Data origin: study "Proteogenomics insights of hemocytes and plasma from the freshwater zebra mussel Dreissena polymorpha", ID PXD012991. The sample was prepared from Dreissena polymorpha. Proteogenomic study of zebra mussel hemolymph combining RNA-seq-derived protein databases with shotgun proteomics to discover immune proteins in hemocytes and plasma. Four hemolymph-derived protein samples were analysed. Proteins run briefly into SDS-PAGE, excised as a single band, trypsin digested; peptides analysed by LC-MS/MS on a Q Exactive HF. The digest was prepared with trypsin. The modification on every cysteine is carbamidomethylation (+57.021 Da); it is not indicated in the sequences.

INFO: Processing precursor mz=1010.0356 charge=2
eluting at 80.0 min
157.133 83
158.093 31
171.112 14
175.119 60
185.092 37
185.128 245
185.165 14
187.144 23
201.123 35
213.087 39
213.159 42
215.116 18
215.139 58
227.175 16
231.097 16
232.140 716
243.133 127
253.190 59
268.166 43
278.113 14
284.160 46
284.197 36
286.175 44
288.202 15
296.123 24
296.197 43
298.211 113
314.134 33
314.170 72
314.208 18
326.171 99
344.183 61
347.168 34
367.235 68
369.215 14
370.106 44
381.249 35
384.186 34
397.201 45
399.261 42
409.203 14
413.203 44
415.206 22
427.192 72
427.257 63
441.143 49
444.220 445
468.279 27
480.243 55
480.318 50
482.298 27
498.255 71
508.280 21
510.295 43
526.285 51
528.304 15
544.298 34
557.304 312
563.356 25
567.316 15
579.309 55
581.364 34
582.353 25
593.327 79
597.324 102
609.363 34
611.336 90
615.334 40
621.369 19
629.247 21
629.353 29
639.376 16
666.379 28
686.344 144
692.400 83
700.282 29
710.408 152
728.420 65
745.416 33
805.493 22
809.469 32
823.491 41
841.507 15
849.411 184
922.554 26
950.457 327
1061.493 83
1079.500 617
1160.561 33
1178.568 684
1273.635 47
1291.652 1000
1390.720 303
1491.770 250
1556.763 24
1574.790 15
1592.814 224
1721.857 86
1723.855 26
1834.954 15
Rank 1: LALETTVLVETYELPDGR (prob. 99%)
Modified residues: none
Elemental formula: C90H147N21O31
Monoisotopic mass: 2018.0572 Da
Error: -0.3 ppm
Source protein: Actin-related protein 2 (DPMN_071390, A0A9D3Z2V3)
Residues whose order the peaks leave open: L1-A2
Peaks accounted for: 175.119 y1; 232.140 y2; 347.168 y3; 444.220 y4; 557.304 y5; 686.344 y6; 849.411 y7; 950.457 y8; 1079.500 y9; 1178.568 y10; 1291.652 y11; 1390.720 y12; 1491.770 y13; 1592.814 y14; 1721.857 y15; 1834.954 y16; 185.128 b2; 298.211 b3; 427.257 b4; 528.304 b5; 629.353 b6; 728.420 b7; 841.507 b8; 158.093 y1-NH3; 215.116 y2-NH3; 427.192 y4-NH3; 1061.493 y9-H2O; 1160.561 y10-H2O; 1273.635 y11-H2O; 510.295 b5-H2O; 611.336 b6-H2O; 710.408 b7-H2O; 823.491 b8-H2O; 922.554 b9-H2O; 157.133 a2; 399.261 a4; 185.092 int PD-CO; 185.165 int VL-CO; 201.123 int TV; 213.087 int PD; 213.159 int VL; 215.139 int LE-CO; 231.097 int ET; 243.133 int LE; 296.197 int TVL-H2O; 314.170 int ALE; 314.208 int TVL; 326.171 int LPD; 344.183 int LET